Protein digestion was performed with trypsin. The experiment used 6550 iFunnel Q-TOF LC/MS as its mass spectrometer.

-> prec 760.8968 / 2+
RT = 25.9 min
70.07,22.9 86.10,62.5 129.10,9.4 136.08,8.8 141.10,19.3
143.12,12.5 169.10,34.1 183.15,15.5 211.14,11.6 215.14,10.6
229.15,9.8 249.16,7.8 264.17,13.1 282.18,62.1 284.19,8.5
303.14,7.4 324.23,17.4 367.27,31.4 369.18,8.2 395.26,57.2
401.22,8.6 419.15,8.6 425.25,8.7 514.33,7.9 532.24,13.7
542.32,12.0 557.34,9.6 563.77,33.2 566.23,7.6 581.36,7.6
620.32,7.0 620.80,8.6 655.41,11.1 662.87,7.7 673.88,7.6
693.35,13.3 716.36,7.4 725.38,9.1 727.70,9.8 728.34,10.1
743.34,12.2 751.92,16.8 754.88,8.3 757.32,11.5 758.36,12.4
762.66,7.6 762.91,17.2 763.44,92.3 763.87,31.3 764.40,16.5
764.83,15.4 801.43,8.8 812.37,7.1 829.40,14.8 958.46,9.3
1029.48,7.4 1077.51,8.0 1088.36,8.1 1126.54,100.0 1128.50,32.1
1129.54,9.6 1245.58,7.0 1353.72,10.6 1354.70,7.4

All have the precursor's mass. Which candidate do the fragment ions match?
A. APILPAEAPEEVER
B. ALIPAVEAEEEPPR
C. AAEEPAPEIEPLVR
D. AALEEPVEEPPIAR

Candidate A. How many b and y ions match? 12 for A, 4 for B, 1 for C and 1 for D.

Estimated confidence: high
Annotated peaks: y_6 (758.36) | y_7 (829.40) | y_8 (958.46) | y_9 (1029.48) | y_10 (1126.54) | y_10++ (563.77) | y_11++ (620.32) | y_13++ (725.38) | b_2 (169.10) | b_3 (282.18) | b_4 (395.26) | b_8 (763.44) | y_7-NH3 (812.37) | y_13-H2O++ (716.36) | b_3-H2O (264.17) | a_2 (141.10) | a_4 (367.27) | internal PI-CO (183.15) | internal PI (211.14) | internal PIL (324.23) | internal PAEA (369.18) | imm P (70.07) | imm L/I (86.10)